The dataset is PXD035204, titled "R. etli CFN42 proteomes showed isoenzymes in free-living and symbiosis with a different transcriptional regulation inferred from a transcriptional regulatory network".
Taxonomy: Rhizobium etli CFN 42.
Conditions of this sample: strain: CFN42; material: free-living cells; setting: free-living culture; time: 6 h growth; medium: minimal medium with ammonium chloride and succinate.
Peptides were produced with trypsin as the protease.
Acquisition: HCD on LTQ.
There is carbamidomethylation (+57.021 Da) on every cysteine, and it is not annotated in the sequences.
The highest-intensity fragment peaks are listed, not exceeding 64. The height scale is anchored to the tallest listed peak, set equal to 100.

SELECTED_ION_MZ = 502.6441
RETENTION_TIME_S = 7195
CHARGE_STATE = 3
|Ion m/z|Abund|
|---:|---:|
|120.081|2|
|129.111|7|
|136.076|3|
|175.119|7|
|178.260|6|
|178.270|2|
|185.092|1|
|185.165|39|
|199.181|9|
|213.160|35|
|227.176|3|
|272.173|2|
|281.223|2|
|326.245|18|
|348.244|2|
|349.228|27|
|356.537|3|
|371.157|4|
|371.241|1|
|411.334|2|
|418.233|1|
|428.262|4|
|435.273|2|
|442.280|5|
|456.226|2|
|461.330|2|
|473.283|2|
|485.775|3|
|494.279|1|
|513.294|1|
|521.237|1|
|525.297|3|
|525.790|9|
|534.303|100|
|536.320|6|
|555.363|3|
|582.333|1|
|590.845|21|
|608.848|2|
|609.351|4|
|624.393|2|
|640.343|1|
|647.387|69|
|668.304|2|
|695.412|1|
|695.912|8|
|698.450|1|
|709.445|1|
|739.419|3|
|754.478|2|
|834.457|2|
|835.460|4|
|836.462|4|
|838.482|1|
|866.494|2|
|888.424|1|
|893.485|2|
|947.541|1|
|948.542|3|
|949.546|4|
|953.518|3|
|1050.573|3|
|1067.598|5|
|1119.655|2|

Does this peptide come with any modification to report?
No modifications to list.

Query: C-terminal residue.
Arginine [R].

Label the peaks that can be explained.
y1	175.119
y4	428.262
y6^2+	349.228
y9^2+	485.775
y10	1067.598
y10^2+	534.303
y11^2+	590.845
y12^2+	647.387
b2	213.160
b3	326.245
y8-NH3	866.494
y9-NH3	953.518
y10-NH3	1050.573
y10-H2O^2+	525.297
y10-NH3^2+	525.790
y11-NH3^2+	582.333
a2	185.165
internal PS	185.092
internal LI-CO	199.181
internal LI	227.176
internal PSAD	371.157
internal PSADLR	640.343

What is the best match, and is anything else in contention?
LVLIPSADLRPGVR [0.99]

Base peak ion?
m/z 534.303 corresponds to y10^2+, i.e. the last 10 residues (PSADLRPGVR), charge 2+.

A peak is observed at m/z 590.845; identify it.
m/z 590.845, ion y11^2+, the last 11 residues (IPSADLRPGVR), charge 2+.